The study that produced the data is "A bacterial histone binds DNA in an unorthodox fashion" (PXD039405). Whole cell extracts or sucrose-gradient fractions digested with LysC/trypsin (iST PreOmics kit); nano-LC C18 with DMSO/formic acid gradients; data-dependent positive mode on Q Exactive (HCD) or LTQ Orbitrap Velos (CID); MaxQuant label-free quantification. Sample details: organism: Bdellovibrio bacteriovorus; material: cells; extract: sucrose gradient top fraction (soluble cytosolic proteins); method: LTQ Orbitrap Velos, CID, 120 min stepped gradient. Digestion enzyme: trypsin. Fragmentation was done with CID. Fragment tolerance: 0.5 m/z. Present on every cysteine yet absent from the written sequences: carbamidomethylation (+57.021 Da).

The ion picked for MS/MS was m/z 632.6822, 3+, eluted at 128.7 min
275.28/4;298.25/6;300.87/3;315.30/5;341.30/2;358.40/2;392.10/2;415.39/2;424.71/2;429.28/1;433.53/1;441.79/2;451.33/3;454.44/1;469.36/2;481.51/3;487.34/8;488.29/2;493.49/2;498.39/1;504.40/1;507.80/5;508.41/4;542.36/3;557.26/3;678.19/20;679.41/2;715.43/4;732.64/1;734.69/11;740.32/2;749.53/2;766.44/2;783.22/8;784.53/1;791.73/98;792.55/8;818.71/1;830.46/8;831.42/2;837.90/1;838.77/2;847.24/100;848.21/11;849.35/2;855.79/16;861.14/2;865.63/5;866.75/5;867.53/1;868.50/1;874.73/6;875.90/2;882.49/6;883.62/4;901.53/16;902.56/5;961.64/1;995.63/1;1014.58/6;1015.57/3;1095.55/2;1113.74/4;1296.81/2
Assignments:
y_2	275.28
b_2-17	298.25
b_2	315.30
y_8^2	451.33
y_4	487.34
y_4 iso1	488.29
y_9^2	507.80
b_4	542.36
y_10^2	557.26
y_12^2	678.19
y_6	715.43
y_13^2	734.69
b_6-17	766.44
y_14^2	791.73
y_7	830.46
y_7 iso1	831.42
y_15-17^2	847.24
y_15^2	855.79
b_7	882.49
b_7 iso1	883.62
y_8	901.53
y_8 iso1	902.56
b_8	995.63
y_9	1014.58
y_9 iso1	1015.57
y_10	1113.74
Peptide matches:
1. WQNILQVIADDLPDKK - 0.99
Mods: none
Mass error: +5.0 ppm
Share of listed intensity explained: 78%
Bonds covered: 11 of 15
From protein: Class III signal peptide-containing protein (B9G79_05695, A0A1Z3N6L6)
Protein's organism: Bdellovibrio bacteriovorus
Precursor neutral mass: 1895.025 Da